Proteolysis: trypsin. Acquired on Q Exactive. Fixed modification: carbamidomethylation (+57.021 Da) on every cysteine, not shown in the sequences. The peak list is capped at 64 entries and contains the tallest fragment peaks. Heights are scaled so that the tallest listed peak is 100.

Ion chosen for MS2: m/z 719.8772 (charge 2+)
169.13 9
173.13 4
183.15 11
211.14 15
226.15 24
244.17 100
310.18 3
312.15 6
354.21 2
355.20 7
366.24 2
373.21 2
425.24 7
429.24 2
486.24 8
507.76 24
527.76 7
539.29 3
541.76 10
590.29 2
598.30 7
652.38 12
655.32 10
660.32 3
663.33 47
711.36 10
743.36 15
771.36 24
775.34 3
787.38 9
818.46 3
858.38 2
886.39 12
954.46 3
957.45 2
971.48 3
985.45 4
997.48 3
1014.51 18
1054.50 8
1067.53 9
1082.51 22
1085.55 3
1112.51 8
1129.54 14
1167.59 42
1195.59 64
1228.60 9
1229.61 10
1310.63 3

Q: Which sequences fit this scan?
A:
1. LPVDARPCTGQPK (very strong, 99%)

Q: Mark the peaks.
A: a2 (183.15), b2 (211.14), y2-H2O (226.15), y2 (244.17), internal PVD (312.15), y3-H2O (354.21), y3-NH3 (355.20), b4 (425.24), y4 (429.24), y9²⁺ (507.76), internal PVDAR (539.29), b11²⁺ (598.30), b6 (652.38), y12²⁺ (663.33), p-NH3²⁺ (711.36), y7 (787.38), y9-NH3 (997.48), y9 (1014.51), b10 (1067.53), y10-NH3 (1112.51), y10 (1129.54), a11 (1167.59), b11 (1195.59), y11 (1228.60), y11 13C (1229.61)

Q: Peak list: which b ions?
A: b2, b4, b6, b10 and b11.

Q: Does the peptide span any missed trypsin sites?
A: No site was missed.

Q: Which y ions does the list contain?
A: y2, y4, y7, y9, y10, y11 and y12.